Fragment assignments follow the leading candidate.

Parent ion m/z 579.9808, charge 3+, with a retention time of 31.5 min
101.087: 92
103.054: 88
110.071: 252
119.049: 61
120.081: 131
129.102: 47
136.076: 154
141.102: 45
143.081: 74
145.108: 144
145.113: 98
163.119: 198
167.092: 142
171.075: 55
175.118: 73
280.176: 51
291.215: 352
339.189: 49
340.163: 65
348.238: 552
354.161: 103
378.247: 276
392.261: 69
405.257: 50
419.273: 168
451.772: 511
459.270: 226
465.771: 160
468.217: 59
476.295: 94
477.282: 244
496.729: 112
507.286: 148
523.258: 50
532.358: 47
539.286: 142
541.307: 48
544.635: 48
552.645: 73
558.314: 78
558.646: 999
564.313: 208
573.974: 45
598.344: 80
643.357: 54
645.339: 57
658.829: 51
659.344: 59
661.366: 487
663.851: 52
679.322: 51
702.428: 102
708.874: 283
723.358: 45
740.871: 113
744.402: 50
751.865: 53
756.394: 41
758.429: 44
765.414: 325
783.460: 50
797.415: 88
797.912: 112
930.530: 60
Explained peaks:
* 291.22 = y1 +K[iTRAQ4plex]
* 348.24 = y2 +G
* 477.28 = y3 +E
* 564.31 = y4 +S
* 661.37 = y5 +P
* 740.87 = y12²⁺
* 459.27 = b3 +[iTRAQ4plex]-ISN
* 783.46 = b6 +RPA
* 930.53 = b7 +F
* 465.77 = b7²⁺
* 539.29 = b8²⁺ +M[Oxidation]
* 643.36 = y5-H2O
* 744.40 = y6-CH4SO
* 708.87 = y12-CH4SO²⁺
* 598.34 = b4-NH3
* 558.65 = precursor-CH4SO³⁺
* 573.97 = precursor-H2O³⁺
* 120.08 = immonium F
Best hit: [iTRAQ4plex]-ISNRPAFM[Oxidation]PSEGK[iTRAQ4plex] (prob. 0.50); alternatively [iTRAQ4plex]-LSNRPAFM[Oxidation]PSEGK[iTRAQ4plex] (prob. 0.50)
These differ only by I and L, which have the same mass.
Measured neutral mass: 1736.921 Da

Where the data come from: Sample species: Homo sapiens. The digest was prepared with trypsin. Fragmentation: HCD; instrument: LTQ Orbitrap.